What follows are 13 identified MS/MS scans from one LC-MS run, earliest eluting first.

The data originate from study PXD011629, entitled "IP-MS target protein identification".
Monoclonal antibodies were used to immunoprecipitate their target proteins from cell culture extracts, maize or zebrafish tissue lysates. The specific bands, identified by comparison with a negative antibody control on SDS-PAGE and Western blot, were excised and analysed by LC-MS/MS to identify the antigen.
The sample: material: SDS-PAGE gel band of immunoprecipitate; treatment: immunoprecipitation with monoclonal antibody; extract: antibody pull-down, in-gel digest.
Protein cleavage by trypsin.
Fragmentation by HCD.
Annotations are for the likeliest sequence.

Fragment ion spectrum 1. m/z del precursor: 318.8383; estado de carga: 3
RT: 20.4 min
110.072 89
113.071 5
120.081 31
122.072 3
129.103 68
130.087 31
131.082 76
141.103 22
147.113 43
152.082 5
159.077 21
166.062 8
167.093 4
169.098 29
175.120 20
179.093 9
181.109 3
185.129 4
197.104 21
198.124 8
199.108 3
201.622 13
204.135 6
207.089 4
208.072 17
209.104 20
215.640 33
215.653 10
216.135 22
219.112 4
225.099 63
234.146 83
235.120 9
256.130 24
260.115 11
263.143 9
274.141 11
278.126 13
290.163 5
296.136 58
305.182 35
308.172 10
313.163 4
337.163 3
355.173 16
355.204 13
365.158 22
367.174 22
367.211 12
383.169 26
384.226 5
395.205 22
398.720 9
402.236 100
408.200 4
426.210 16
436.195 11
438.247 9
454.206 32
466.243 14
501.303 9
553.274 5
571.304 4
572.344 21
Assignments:
| m/z | ion |
|---|---|
| 147.113 | y1 |
| 234.146 | y2 |
| 305.182 | y3 |
| 402.236 | y4 |
| 201.622 | y4²⁺ |
| 501.303 | y5 |
| 572.344 | y6 |
| 355.204 | y7²⁺ |
| 398.720 | y8²⁺ |
| 159.077 | b2 |
| 383.169 | b4 |
| 454.206 | b5 |
| 553.274 | b6 |
| 129.103 | y1-H2O |
| 130.087 | y1-NH3 |
| 216.135 | y2-H2O |
| 384.226 | y4-H2O |
| 365.158 | b4-H2O |
| 436.195 | b5-H2O |
| 131.082 | a2 |
| 355.173 | a4 |
| 426.210 | a5 |
| 313.163 | prec-NH3³⁺ |
| 141.103 | int PA-CO |
| 169.098 | int PA |
| 181.109 | int HA-CO |
| 197.104 | int SH-CO |
| 207.089 | int SH-H2O |
| 209.104 | int HA |
| 225.099 | int SH |
| 256.130 | int PAS |
| 278.126 | int ASH-H2O |
| 296.136 | int ASH |
| 308.172 | int HAV |
| 367.174 | int ASHA |
| 395.205 | int SHAV |
| 110.072 | H immonium |
Best candidate: SASHAVPASK
Certainty: 0.99
Explained intensity: 81%
Bonds covered: 8 of 9
Protein: Optic atrophy 3 protein (OPA3, Q9H6K4)

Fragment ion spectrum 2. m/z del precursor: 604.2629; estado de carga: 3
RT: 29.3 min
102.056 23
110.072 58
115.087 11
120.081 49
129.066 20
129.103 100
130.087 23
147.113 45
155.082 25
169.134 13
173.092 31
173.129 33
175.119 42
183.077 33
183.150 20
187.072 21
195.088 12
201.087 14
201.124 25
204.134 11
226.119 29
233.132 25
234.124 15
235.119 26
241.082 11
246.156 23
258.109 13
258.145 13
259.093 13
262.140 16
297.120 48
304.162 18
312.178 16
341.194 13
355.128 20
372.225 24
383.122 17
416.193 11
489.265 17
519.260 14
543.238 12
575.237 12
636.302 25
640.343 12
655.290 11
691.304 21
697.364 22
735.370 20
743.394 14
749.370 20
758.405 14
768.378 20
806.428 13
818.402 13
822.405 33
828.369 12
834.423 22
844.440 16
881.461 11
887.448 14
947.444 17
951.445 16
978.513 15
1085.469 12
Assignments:
| m/z | ion |
|---|---|
| 147.113 | y1 |
| 372.225 | y3 |
| 519.260 | y4 |
| 691.304 | y6 |
| 828.369 | y7 |
| 575.237 | y10²⁺ |
| 201.087 | b2 |
| 129.103 | y1-H2O |
| 130.087 | y1-NH3 |
| 258.145 | y2-NH3 |
| 1085.469 | y10-CH4SO |
| 543.238 | y10-CH4SO²⁺ |
| 183.077 | b2-H2O |
| 297.120 | b3-H2O |
| 102.056 | a1 |
| 173.092 | a2 |
| 110.072 | H immonium |
| 120.081 | F immonium |
Best candidate: EANFTVSSM[+15.9949]HGDM[+15.9949]PQK
Certainty: 0.90
Explained intensity: 39%
Bonds covered: 7 of 15

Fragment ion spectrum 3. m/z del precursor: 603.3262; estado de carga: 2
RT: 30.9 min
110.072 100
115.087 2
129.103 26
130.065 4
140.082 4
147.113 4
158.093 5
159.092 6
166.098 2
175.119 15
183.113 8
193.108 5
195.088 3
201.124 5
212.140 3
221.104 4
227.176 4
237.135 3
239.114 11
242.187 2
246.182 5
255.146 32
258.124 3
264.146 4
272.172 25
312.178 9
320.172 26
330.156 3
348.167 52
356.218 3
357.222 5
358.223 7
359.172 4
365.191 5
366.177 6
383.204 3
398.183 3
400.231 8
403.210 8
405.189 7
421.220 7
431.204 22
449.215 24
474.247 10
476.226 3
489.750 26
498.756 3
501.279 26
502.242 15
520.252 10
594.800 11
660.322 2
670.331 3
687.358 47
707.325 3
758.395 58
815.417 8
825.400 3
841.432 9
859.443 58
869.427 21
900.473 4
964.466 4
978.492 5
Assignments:
| m/z | ion |
|---|---|
| 147.113 | y1 |
| 365.191 | y3 |
| 964.466 | y8 |
| 242.187 | b2 |
| 129.103 | y1-H2O |
| 201.124 | y2-NH3 |
| 900.473 | y8-CH4SO |
Best candidate: LKEEIEVM[+15.9949]AK
Certainty: 0.90
Explained intensity: 6%
Bonds covered: 3 of 9
Protein: CAAX prenyl protease 1 homolog (ZMPSTE24, O75844)

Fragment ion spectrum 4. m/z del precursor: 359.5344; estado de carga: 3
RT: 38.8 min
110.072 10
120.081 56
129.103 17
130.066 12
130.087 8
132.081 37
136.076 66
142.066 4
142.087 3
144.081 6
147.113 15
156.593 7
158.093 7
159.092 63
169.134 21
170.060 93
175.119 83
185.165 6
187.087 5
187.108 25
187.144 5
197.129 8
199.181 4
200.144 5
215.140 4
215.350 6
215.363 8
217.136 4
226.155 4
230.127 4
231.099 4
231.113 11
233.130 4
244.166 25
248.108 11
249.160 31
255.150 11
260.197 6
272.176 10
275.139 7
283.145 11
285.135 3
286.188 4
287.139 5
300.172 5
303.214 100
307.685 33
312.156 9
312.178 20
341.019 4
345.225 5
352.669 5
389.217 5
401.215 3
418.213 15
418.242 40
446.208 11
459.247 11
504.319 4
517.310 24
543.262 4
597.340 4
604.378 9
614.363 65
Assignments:
| m/z | ion |
|---|---|
| 175.119 | y1 |
| 303.214 | y2 |
| 418.242 | y3 |
| 517.310 | y4 |
| 614.363 | y5 |
| 307.685 | y5²⁺ |
| 389.217 | y6²⁺ |
| 300.172 | b2 |
| 158.093 | y1-NH3 |
| 286.188 | y2-NH3 |
| 401.215 | y3-NH3 |
| 597.340 | y5-NH3 |
| 272.176 | a2 |
| 169.134 | int PV-CO |
| 197.129 | int PV |
| 312.156 | int PVD |
| 136.076 | Y immonium |
| 159.092 | W immonium |
Best candidate: WLYPVDKR
Certainty: 0.99
Explained intensity: 49%
Bonds covered: 6 of 7
Protein: Lipid scramblase CLPTM1L (CLPTM1L, Q96KA5)

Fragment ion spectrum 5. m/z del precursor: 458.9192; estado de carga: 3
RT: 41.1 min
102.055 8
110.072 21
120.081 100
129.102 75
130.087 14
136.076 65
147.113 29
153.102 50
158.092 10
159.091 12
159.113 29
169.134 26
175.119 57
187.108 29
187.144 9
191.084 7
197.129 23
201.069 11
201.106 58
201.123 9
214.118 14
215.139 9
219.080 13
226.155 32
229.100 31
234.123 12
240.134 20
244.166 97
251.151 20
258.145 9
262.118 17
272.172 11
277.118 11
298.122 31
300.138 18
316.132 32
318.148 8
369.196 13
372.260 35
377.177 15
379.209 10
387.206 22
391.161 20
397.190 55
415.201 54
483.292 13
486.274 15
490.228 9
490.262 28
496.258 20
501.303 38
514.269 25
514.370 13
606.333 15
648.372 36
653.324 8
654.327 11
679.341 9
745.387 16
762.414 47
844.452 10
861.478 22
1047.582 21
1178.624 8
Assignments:
| m/z | ion |
|---|---|
| 147.113 | y1 |
| 244.166 | y2 |
| 372.260 | y3 |
| 501.303 | y4 |
| 648.372 | y5 |
| 762.414 | y6 |
| 861.478 | y7 |
| 1047.582 | y9 |
| 1178.624 | y10 |
| 197.129 | b2 |
| 415.201 | b4 |
| 514.269 | b5 |
| 129.102 | y1-H2O |
| 130.087 | y1-NH3 |
| 226.155 | y2-H2O |
| 483.292 | y4-H2O |
| 745.387 | y6-NH3 |
| 844.452 | y7-NH3 |
| 397.190 | b4-H2O |
| 496.258 | b5-H2O |
| 169.134 | a2 |
| 387.206 | a4 |
| 486.274 | a5 |
| 159.113 | int SV-CO |
| 187.108 | int SV |
| 191.084 | int MS-CO |
| 201.069 | int MS-H2O |
| 201.106 | int PM-CO |
| 214.118 | int VN |
| 219.080 | int MS |
| 229.100 | int PM |
| 234.123 | int NF-CO |
| 240.134 | int EK-H2O |
| 258.145 | int EK |
| 262.118 | int NF |
| 277.118 | int FE |
| 298.122 | int PMS-H2O |
| 300.138 | int MSV-H2O |
| 316.132 | int PMS |
| 318.148 | int MSV |
| 391.161 | int NFE |
| 490.228 | int VNFE |
| 102.055 | E immonium |
| 120.081 | F immonium |
Best candidate: VPMSVVNFEKPK
Certainty: 0.98
Explained intensity: 76%
Bonds covered: 10 of 11
Protein: Large ribosomal subunit protein bL9m (MRPL9, Q9BYD2)

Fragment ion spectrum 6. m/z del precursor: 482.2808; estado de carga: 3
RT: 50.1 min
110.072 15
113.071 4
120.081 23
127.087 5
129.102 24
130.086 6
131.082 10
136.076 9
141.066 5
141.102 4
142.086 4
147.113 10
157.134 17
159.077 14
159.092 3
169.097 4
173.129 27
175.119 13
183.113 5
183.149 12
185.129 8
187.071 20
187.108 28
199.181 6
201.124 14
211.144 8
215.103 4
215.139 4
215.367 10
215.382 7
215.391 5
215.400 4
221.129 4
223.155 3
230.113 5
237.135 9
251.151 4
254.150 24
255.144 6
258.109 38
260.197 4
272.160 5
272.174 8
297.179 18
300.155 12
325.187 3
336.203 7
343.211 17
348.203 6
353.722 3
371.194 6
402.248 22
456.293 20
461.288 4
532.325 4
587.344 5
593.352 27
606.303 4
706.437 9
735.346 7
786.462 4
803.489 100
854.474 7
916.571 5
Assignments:
| m/z | ion |
|---|---|
| 175.119 | y1 |
| 272.174 | y2 |
| 343.211 | y3 |
| 456.293 | y4 |
| 593.352 | y5 |
| 297.179 | y5²⁺ |
| 706.437 | y6 |
| 353.722 | y6²⁺ |
| 803.489 | y7 |
| 402.248 | y7²⁺ |
| 916.571 | y8 |
| 159.077 | b2 |
| 272.160 | b3 |
| 255.144 | y2-NH3 |
| 786.462 | y7-NH3 |
| 141.066 | b2-H2O |
| 254.150 | b3-H2O |
| 325.187 | b4-H2O |
| 131.082 | a2 |
| 141.102 | int AP-CO |
| 157.134 | int LA-CO |
| 169.097 | int AP |
| 173.129 | int SL-CO |
| 183.113 | int SL-H2O |
| 183.149 | int LP-CO |
| 185.129 | int LA |
| 187.071 | int AD |
| 201.124 | int SL |
| 211.144 | int LP |
| 223.155 | int LH-CO |
| 251.151 | int LH |
| 258.109 | int ADA |
| 300.155 | int LAD |
| 348.203 | int PLH |
| 371.194 | int LADA |
| 461.288 | int LPLH |
| 532.325 | int PLHIA |
| 110.072 | H immonium |
Best candidate: ASLADALPLHIAPR
Certainty: 0.99
Explained intensity: 72%
Bonds covered: 10 of 13
Protein: E3 ubiquitin-protein ligase ZNRF1 (ZNRF1, Q8ND25)

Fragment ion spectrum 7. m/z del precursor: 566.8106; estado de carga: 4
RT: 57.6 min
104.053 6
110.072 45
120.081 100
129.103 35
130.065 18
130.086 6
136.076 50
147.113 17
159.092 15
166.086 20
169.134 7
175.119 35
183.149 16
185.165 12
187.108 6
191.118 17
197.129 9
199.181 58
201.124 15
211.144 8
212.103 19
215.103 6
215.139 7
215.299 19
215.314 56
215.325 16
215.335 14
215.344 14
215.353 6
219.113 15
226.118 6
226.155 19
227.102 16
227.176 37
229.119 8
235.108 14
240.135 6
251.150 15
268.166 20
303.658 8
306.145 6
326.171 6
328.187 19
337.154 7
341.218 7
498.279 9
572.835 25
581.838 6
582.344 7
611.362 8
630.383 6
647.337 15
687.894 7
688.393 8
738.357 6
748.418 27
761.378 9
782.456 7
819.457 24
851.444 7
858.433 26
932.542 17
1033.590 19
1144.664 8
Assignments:
| m/z | ion |
|---|---|
| 147.113 | y1 |
| 647.337 | y6 |
| 761.378 | y7 |
| 858.433 | y8 |
| 251.150 | b2 |
| 581.838 | b9²⁺ |
| 129.103 | y1-H2O |
| 130.086 | y1-NH3 |
| 1144.664 | b9-H2O |
| 572.835 | b9-H2O²⁺ |
| 104.053 | M immonium |
| 110.072 | H immonium |
| 159.092 | W immonium |
| 582.344 | b9²⁺ isotope |
Best candidate: LHLRLEWLTLMPNASNLDK
Certainty: 0.90
Explained intensity: 21%
Bonds covered: 6 of 18
Protein: Extended synaptotagmin-2 (ESYT2, A0FGR8)
Looks chimeric with: ILVDLLTLAHLHVSR, 3+, precursor 567.35. Ions: y1 175.119, b2 227.176, y4 498.279, y5 611.362, y6 748.418, y7 819.457, y8 932.542, y9 1033.590

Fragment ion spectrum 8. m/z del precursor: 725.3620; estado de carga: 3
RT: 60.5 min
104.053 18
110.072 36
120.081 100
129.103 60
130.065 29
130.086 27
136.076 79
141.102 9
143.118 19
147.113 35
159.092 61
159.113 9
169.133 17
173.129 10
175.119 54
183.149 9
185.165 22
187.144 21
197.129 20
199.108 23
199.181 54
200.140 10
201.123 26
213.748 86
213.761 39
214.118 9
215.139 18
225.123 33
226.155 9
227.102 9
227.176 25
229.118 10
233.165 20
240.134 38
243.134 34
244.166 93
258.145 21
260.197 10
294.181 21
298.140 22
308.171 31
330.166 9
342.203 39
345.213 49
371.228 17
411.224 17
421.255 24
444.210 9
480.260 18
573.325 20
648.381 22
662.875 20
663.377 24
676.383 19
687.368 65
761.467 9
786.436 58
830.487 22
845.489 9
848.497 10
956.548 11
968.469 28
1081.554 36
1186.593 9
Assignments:
| m/z | ion |
|---|---|
| 147.113 | y1 |
| 244.166 | y2 |
| 345.213 | y3 |
| 573.325 | y5 |
| 687.368 | y6 |
| 786.436 | y7 |
| 956.548 | y9 |
| 1186.593 | y11 |
| 227.176 | b2 |
| 342.203 | b3 |
| 129.103 | y1-H2O |
| 130.086 | y1-NH3 |
| 226.155 | y2-H2O |
| 411.224 | b4-H2O |
| 199.181 | a2 |
| 330.166 | int SLE |
| 444.210 | int NDIT |
| 104.053 | M immonium |
| 159.092 | W immonium |
Best candidate: LIDSLEWMDDGLVNDITPK
Certainty: 0.99
Explained intensity: 37%
Bonds covered: 10 of 18
Protein: Fatty acyl-CoA reductase 1 (FAR1, Q8WVX9)
Looks chimeric with: VAHILNISPPLNLNPVWFK, 3+, precursor 724.75. Ions: y2 294.181, b3 308.171, b4 421.255, y3 480.260, b6 648.381, y5 676.383, b7 761.467, b8 848.497

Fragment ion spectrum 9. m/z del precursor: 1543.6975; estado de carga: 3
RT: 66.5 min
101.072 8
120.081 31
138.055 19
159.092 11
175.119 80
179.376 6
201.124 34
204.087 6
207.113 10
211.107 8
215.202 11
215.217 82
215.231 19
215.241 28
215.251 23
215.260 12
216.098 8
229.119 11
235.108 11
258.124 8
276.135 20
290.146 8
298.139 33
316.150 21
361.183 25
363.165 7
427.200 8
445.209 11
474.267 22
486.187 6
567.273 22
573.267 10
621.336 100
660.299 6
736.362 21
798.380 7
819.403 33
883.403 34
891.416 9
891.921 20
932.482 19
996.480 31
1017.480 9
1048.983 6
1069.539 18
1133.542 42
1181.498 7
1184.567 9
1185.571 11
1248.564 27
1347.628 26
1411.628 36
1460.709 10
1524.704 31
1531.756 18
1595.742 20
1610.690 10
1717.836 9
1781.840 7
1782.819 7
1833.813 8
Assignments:
| m/z | ion |
|---|---|
| 175.119 | y1 |
| 290.146 | y2 |
| 361.183 | y3 |
| 474.267 | y4 |
| 621.336 | y5 |
| 736.362 | y6 |
| 883.403 | y7 |
| 996.480 | y8 |
| 1133.542 | y9 |
| 567.273 | y9²⁺ |
| 1248.564 | y10 |
| 1411.628 | y11 |
| 1524.704 | y12 |
| 1595.742 | y13 |
| 798.380 | y13²⁺ |
| 1781.840 | y14 |
| 891.416 | y14²⁺ |
| 1048.983 | y17²⁺ |
| 229.119 | b2 |
| 316.150 | b3 |
| 1181.498 | b11 |
| 1610.690 | b14 |
| 819.403 | y7-CH4SO |
| 932.482 | y8-CH4SO |
| 1069.539 | y9-CH4SO |
| 1184.567 | y10-CH4SO |
| 1347.628 | y11-CH4SO |
| 1460.709 | y12-CH4SO |
| 1531.756 | y13-CH4SO |
| 1717.836 | y14-CH4SO |
| 211.107 | b2-H2O |
| 298.139 | b3-H2O |
| 445.209 | b4-H2O |
| 573.267 | b5-H2O |
| 660.299 | b6-H2O |
| 201.124 | a2 |
| 207.113 | int SF-CO |
| 216.098 | int QS |
| 235.108 | int SF |
| 258.124 | int WA |
| 276.135 | int FQ |
| 363.165 | int SFQ |
| 101.072 | Q immonium |
| 120.081 | F immonium |
| 159.092 | W immonium |
| 891.921 | y14²⁺ isotope |
| 1185.571 | y10-CH4SO isotope |
Best candidate: EVSFQSTGESEWKDTNYTLNTDSLDWALYDHLM[+15.9949]DFLADR
Certainty: 0.99
Explained intensity: 80%
Bonds covered: 19 of 38
Protein: Complement component 1 Q subcomponent-binding protein, mitochondrial (C1QBP, Q07021)

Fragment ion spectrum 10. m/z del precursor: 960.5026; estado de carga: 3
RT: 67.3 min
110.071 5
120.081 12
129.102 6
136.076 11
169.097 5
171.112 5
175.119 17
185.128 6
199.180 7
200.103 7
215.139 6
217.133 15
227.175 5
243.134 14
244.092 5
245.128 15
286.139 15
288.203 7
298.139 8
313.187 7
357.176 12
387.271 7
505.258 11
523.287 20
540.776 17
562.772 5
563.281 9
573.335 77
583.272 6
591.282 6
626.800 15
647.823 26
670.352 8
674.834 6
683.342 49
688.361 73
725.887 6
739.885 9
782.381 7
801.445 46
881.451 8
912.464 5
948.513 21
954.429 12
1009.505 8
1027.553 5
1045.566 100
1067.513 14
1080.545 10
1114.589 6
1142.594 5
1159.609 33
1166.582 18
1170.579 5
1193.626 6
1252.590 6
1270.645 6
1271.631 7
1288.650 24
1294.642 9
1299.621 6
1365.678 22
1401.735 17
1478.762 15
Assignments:
| m/z | ion |
|---|---|
| 175.119 | y1 |
| 1080.545 | y10 |
| 540.776 | y10²⁺ |
| 1193.626 | y11 |
| 912.464 | b7 |
| 1009.505 | b8 |
| 505.258 | b8²⁺ |
| 1252.590 | b11 |
| 626.800 | b11²⁺ |
| 1365.678 | b12 |
| 683.342 | b12²⁺ |
| 674.834 | b12-NH3²⁺ |
| 1270.645 | b24-H2O²⁺ |
| 110.071 | H immonium |
| 136.076 | Y immonium |
Best candidate: LNHVRYEPGADLHALLASSVAKNTM[+15.9949]R
Certainty: 0.90
Next best: LGDPAEYAHLVQAIIENPFLNGEVIR as its M+1 isotope (confidence 0.05)
The evidence is split between these peptides.
Explained intensity: 20%
Bonds covered: 7 of 25
Protein: ATP-dependent DNA helicase (pif1_119, A0A3L6EP42)

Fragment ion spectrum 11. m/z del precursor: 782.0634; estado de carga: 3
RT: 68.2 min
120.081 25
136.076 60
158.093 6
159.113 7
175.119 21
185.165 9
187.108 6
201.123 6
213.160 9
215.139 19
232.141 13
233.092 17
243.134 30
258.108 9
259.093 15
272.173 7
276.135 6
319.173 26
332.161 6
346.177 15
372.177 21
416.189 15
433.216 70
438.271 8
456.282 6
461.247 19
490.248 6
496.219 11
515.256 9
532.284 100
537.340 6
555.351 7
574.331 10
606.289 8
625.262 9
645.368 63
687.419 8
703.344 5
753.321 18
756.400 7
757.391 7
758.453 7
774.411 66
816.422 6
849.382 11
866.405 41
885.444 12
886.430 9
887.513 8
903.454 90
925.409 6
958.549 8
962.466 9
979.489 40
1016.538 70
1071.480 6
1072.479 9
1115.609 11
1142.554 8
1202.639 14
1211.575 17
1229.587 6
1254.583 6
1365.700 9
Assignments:
| m/z | ion |
|---|---|
| 175.119 | y1 |
| 232.141 | y2 |
| 319.173 | y3 |
| 433.216 | y4 |
| 532.284 | y5 |
| 645.368 | y6 |
| 774.411 | y7 |
| 903.454 | y8 |
| 1016.538 | y9 |
| 1115.609 | y10 |
| 1202.639 | y11 |
| 1365.700 | y12 |
| 496.219 | b4 |
| 625.262 | b5 |
| 753.321 | b6 |
| 866.405 | b7 |
| 979.489 | b8 |
| 1142.554 | b9 |
| 1229.587 | b10 |
| 158.093 | y1-NH3 |
| 416.189 | y4-NH3 |
| 515.256 | y5-NH3 |
| 756.400 | y7-H2O |
| 757.391 | y7-NH3 |
| 885.444 | y8-H2O |
| 886.430 | y8-NH3 |
| 849.382 | b7-NH3 |
| 962.466 | b8-NH3 |
| 1211.575 | b10-H2O |
| 159.113 | int SV-CO |
| 185.165 | int VL-CO |
| 187.108 | int SV |
| 213.160 | int VL |
| 215.139 | int LE-CO |
| 243.134 | int LE |
| 258.108 | int QE |
| 259.093 | int EE |
| 276.135 | int FQ |
| 372.177 | int LEE |
| 120.081 | F immonium |
| 136.076 | Y immonium |
Best candidate: YGFQEQLLYSVLEELVNSGR
Certainty: 0.99
Explained intensity: 84%
Bonds covered: 16 of 19
Protein: E3 UFM1-protein ligase 1 (UFL1, O94874)
Looks chimeric with: DGADIHSDLFISIAQALLGGTAR, 3+, precursor 781.08. Ions: y5 461.247, y6 574.331, y7 687.419, y8 758.453, b10 1071.480

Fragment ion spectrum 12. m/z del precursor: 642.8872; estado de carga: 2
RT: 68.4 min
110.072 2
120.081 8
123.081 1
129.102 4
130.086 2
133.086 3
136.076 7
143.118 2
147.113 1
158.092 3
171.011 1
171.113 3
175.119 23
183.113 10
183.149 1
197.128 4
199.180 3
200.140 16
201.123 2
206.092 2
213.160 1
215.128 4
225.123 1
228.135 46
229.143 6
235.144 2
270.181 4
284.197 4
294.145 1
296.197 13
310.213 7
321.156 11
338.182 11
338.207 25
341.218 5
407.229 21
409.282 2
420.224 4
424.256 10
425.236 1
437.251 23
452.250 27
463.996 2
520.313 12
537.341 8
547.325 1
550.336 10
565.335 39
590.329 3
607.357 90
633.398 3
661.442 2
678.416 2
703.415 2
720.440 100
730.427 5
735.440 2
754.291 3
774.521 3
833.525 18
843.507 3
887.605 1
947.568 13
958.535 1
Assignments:
| m/z | ion |
|---|---|
| 175.119 | y1 |
| 338.182 | y2 |
| 437.251 | y3 |
| 550.336 | y4 |
| 607.357 | y5 |
| 720.440 | y6 |
| 833.525 | y7 |
| 947.568 | y8 |
| 225.123 | b2 |
| 338.207 | b3 |
| 452.250 | b4 |
| 565.335 | b5 |
| 678.416 | b6 |
| 735.440 | b7 |
| 158.092 | y1-NH3 |
| 321.156 | y2-NH3 |
| 420.224 | y3-NH3 |
| 590.329 | y5-NH3 |
| 703.415 | y6-NH3 |
| 547.325 | b5-H2O |
| 197.128 | a2 |
| 310.213 | a3 |
| 424.256 | a4 |
| 537.341 | a5 |
| 143.118 | int LG-CO |
| 171.113 | int LG |
| 200.140 | int LN-CO |
| 213.160 | int IV |
| 228.135 | int LN |
| 270.181 | int GIV |
| 284.197 | int ILG |
| 341.218 | int LLN |
| 136.076 | Y immonium |
Best candidate: [-17.0265]-QLLNILGIVYR
Certainty: 0.99
Explained intensity: 81%
Bonds covered: 9 of 10

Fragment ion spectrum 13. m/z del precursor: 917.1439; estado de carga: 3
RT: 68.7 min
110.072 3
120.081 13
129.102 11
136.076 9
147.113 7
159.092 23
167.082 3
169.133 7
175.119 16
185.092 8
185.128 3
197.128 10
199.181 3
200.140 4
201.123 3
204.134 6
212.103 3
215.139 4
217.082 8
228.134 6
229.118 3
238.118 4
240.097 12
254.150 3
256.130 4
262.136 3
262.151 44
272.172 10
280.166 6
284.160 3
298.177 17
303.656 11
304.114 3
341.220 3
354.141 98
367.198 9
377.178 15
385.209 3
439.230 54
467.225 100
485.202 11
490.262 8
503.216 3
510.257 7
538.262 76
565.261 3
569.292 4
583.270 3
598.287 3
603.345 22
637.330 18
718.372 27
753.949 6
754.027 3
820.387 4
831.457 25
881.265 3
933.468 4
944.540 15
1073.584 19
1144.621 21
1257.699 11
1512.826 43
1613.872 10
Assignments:
| m/z | ion |
|---|---|
| 175.119 | y1 |
| 262.151 | y2 |
| 377.178 | y3 |
| 490.262 | y4 |
| 603.345 | y5 |
| 718.372 | y6 |
| 831.457 | y7 |
| 944.540 | y8 |
| 1073.584 | y9 |
| 1144.621 | y10 |
| 1257.699 | y11 |
| 1512.826 | y14 |
| 1613.872 | y15 |
| 240.097 | b2 |
| 354.141 | b3 |
| 467.225 | b4 |
| 538.262 | b5 |
| 637.330 | b6 |
| 212.103 | a2 |
| 439.230 | a4 |
| 167.082 | int SP-H2O |
| 169.133 | int PV-CO |
| 185.092 | int SP |
| 185.128 | int LA |
| 197.128 | int PV |
| 200.140 | int NL-CO |
| 201.123 | int VT |
| 217.082 | int SE |
| 228.134 | int NL |
| 229.118 | int LD |
| 238.118 | int PSA-H2O |
| 256.130 | int PSA |
| 280.166 | int PVT-H2O |
| 284.160 | int SPV |
| 298.177 | int PVT |
| 304.114 | int SES |
| 385.209 | int SPVT |
| 569.292 | int PSALAE |
Best candidate: [-17.0265]-QQNLAVSESPVTPSALAELLDLLDSR
Certainty: 0.99
Explained intensity: 82%
Bonds covered: 18 of 25
Protein: Glutamyl-tRNA(Gln) amidotransferase subunit B, mitochondrial (GATB, O75879)